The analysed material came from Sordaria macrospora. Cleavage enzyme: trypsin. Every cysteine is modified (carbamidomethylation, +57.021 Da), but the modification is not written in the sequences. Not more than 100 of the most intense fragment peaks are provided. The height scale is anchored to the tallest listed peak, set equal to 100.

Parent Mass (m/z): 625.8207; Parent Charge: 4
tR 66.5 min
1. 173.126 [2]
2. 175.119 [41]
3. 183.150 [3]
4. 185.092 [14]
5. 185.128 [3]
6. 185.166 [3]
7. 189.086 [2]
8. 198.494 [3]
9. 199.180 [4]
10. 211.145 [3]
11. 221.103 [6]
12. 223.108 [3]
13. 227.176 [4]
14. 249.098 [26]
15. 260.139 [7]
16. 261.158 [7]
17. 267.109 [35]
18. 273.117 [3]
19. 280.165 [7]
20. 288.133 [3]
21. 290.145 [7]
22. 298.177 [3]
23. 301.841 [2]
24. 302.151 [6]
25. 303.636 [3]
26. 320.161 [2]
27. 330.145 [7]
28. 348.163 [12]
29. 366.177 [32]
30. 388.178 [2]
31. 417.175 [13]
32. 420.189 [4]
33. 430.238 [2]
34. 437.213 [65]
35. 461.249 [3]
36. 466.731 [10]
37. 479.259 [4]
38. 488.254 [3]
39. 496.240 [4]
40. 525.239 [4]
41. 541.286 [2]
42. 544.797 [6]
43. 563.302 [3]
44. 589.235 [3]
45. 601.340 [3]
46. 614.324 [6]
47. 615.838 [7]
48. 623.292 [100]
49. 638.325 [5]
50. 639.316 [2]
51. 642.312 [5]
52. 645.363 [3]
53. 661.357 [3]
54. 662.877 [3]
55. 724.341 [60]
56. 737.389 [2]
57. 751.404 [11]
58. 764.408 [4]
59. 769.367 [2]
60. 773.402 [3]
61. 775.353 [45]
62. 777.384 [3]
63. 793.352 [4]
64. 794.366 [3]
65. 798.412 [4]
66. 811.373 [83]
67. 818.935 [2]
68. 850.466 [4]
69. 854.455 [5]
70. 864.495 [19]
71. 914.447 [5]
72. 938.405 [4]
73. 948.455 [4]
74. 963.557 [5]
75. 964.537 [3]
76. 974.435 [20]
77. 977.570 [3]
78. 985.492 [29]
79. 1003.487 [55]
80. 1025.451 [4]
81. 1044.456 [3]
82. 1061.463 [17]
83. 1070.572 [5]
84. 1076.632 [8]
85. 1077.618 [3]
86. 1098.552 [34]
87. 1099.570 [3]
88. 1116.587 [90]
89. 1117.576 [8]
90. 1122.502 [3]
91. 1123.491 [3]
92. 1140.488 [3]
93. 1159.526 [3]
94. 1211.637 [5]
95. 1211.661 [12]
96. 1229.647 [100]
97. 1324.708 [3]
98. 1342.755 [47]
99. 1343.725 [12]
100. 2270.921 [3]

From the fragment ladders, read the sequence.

The precursor has m/z 625.8207 and charge 4+, which gives a neutral mass of 2499.254 Da.

y ions: C-terminus first, starting mass water plus a proton (19.018):
y1 175.119: +156.101 = R
y2 290.145: +115.026 = D
y3 437.213: +147.068 = F
y4 623.292: +186.079 = W
y5 724.341: +101.049 = T
y6 811.373: +87.032 = S
y7 974.435: +163.062 = Y
y8 1061.463: +87.028 = S
Step from the last y ion to MH+: 1438.80 = an open gap

b-ion series, N-terminus onward, starting at 1.007 (a proton):
b2 267.109: +266.102 = a gap that fits E + H (order open)
b3 366.177: +99.068 = V
b4 479.259: +113.082 = L/I
b? 1003.487: +524.228 = an open gap
b? 1116.587: +113.100 = L/I
b? 1342.755: +226.168 = a gap consistent with L/I + L/I

Across the two ladders, b 1342.755 to the complement of y 1061.463: 97.05 = P

Result: [266.102 Da]VL[524.228 Da]L[226.168 Da]PSYSTWFDR, incomplete where a mass is shown. L is written for L/I.

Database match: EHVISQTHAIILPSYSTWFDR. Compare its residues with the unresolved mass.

The gap of 266.102 is EH, calculated 266.102.
The gap of 524.228 is SQTHA, calculated 524.234.
The gap of 226.168 is IL, calculated 226.168.
Whole peptide: calculated 2499.255 Da, measured 2499.254.

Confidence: 99%
Peak assignments:
y4 623.292
b10 1116.587
y6 811.373
y3 437.213
y5 724.341
b9 1003.487
b12 1342.755
y1 175.119
b2 267.109
b3 366.177
b9-H2O 985.492
b2-H2O 249.098
y7 974.435
y8 1061.463
PS internal 185.092
b11-H2O 1211.661
b3-H2O 348.163
b8²⁺ 466.731
y19²⁺ 1117.576
y2 290.145
LPS-H2O internal 280.165
TW-CO internal 260.139
b8-H2O 914.447
y3-NH3 420.189
II internal 227.176
II-CO internal 199.180
b4 479.259
AI internal 185.128
TW internal 288.133
b12-H2O²⁺ 662.877
b4-H2O 461.249
LPS internal 298.177
y4-NH3²⁺ 303.636
LP internal 211.145
LP-CO internal 183.150
b7-H2O 777.384
y2-NH3 273.117
ST internal 189.086